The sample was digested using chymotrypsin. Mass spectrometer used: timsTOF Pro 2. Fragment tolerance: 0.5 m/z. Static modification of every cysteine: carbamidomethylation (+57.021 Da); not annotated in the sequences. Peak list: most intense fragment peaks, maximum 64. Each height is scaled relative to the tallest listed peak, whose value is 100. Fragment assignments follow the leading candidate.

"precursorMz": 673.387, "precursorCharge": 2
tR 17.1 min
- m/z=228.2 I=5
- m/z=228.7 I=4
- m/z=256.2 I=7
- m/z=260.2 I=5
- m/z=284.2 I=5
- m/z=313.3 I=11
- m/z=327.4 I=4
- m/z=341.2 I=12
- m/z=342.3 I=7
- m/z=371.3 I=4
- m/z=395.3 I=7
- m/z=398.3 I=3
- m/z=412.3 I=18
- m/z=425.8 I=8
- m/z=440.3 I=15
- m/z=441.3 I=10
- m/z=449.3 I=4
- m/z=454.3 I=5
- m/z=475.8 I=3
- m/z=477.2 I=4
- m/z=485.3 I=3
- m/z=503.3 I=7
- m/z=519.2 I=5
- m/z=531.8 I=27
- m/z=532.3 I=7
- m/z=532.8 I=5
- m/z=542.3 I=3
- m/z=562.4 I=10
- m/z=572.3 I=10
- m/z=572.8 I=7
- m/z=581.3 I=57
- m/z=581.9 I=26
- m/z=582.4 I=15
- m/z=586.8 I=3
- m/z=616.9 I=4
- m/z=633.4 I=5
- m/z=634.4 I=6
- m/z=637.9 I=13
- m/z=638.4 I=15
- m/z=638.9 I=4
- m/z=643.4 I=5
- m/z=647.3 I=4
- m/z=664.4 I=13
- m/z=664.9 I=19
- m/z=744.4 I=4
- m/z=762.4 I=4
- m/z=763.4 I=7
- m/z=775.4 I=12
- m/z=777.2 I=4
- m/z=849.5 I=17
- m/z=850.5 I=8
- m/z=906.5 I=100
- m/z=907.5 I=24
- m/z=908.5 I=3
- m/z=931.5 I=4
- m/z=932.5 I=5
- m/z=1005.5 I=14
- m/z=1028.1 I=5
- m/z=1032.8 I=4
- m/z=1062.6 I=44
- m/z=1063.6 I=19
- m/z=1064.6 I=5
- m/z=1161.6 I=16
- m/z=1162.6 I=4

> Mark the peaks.
y2 +KL 260.2
y5 +SSK 562.4
y6 +A 633.4
y7 +E 762.4
y8 +S 849.5
y9 +G 906.5
y10 +V 1005.5
y10 2+ 503.3
y11 +G 1062.6
y11 2+ 531.8
y12 +V 1161.6
y12 2+ 581.3
y13 2+ +L 637.9
b3 +ALV 284.2
b4 +G 341.2
b5 +V 440.3
y3-NH3 371.3
y7-H2O 744.4
y12-H2O 2+ 572.3
a3 256.2
a4 313.3
a5 412.3
parent-H2O 2+ 664.4
y8 M+1 850.5
y9 M+1 907.5
y11 M+1 1063.6
y12 M+1 1162.6

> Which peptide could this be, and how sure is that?
ALVGVGSEASSKKL, 99%

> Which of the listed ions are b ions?
b3, b4 and b5.

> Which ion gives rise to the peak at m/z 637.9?
The ion observed at m/z 637.9 is y13 2+. It represents the last 13 residues (LVGVGSEASSKKL), charge 2+.

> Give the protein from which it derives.
Cleavage and polyadenylation specificity factor subunit 6 (CPSF6, Q16630), residues 127 to 140.

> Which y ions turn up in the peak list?
y2, y5, y6, y7, y8, y9, y10, y11, y12 and y13.